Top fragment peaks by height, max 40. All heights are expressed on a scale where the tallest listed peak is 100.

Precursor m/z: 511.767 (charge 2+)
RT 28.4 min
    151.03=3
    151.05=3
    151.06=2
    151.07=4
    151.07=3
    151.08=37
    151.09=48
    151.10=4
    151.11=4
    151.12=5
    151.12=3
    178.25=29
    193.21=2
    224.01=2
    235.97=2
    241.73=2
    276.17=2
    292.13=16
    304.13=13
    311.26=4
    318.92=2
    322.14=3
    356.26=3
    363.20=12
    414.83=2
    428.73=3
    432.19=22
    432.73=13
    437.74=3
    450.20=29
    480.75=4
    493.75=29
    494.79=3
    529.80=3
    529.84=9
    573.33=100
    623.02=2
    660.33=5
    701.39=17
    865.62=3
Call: GTYQPLSTR
ID confidence: secure, 99%
Modifications: none
Chemical formula: C44H71N13O15
Cleavages seen: 5 of 8
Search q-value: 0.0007
From protein: WD repeat-containing protein 46 (WDR46, O15213)
Protein's organism: Homo sapiens
Neutral mass: 1021.519 Da
Order not fixed by the main ion series: G1-T2, P5-L6, T8-R9
Peak assignments: 276.17 = y(2), 292.13 = internal YQ, 304.13 = b(3)-H2O, 322.14 = b(3), 363.20 = y(3), 432.19 = b(4)-H2O, 432.73 = y(7)++, 450.20 = b(4), 573.33 = y(5), 660.33 = b(6), 701.39 = y(6)

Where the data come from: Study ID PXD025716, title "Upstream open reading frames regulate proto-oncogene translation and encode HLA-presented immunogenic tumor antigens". The sample under study is from Homo sapiens. Recorded for this sample: material: CD34-enriched hematopoietic progenitor cells from mobilized blood; clinical group: benign (no hematological malignancy); extract: HLA class I peptides (W6/32 immunoaffinity); method: nano-LC-MS/MS, Orbitrap Fusion Lumos, CID, positive. No enzymatic digestion preceded the measurement of these peptides. The experiment used CID for fragmentation.